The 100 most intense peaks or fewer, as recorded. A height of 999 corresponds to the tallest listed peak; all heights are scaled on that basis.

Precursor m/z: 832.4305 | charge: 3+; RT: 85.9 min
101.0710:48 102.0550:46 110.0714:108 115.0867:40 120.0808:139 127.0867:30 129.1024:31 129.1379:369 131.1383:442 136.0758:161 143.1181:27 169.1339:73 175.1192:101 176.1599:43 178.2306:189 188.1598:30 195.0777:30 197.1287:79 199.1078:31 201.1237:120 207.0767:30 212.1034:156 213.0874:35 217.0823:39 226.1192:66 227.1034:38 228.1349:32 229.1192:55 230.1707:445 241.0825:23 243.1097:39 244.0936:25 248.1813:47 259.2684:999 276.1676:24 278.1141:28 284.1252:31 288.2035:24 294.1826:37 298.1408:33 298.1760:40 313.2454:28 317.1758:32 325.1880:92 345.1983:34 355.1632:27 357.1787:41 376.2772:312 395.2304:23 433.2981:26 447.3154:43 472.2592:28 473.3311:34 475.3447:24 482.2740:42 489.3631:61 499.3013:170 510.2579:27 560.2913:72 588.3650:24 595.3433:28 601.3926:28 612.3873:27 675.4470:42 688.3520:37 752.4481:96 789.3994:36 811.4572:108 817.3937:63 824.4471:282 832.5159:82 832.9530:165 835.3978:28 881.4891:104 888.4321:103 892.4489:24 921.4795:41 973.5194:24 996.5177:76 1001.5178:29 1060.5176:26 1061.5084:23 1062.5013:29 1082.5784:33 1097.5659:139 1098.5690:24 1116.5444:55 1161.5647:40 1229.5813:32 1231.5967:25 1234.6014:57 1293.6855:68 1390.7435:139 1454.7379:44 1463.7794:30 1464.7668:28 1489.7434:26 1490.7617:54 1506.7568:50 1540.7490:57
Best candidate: DIQNPNIFVPPVTDEGM[+15.9949]IPNLR (prob. 0.85)
Mods: oxidation on M17; Monoisotopic mass: 2494.2526 Da; Mass error: +6.8 ppm; Explained intensity: 30%; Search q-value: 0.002; Organism: Bacillus subtilis; Measured neutral mass: 2494.270 Da; Order not fixed by the main ion series: D1-I2, N4-V9, P10-V12, D14-M17, P19-N20
Marked peaks: immonium Q (101.0710); immonium E (102.0550); immonium F (120.0808); reporter ion (129.1379); reporter ion (131.1383); y1 (175.1192); a2 (201.1237); b2 (229.1192); y2 (288.2035); b3 (357.1787); y4-NH3 (482.2740); y4 (499.3013); y5 (612.3873); y7-CH4SO (752.4481); y8-CH4SO (881.4891); y9-CH4SO (996.5177); y9 (1060.5176); y10-CH4SO (1097.5659); y10-CH4SO isotope (1098.5690); y10 (1161.5647); y12-CH4SO (1293.6855); y13-CH4SO (1390.7435); y13 (1454.7379)

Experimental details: The sample under study is from Bacillus subtilis PY79. Recorded for this sample: strain: PY79; material: mature spores; extract: high pH reversed-phase peptide fraction; fraction: 2. Protease: trypsin. Mass spectrometer used: Orbitrap Fusion.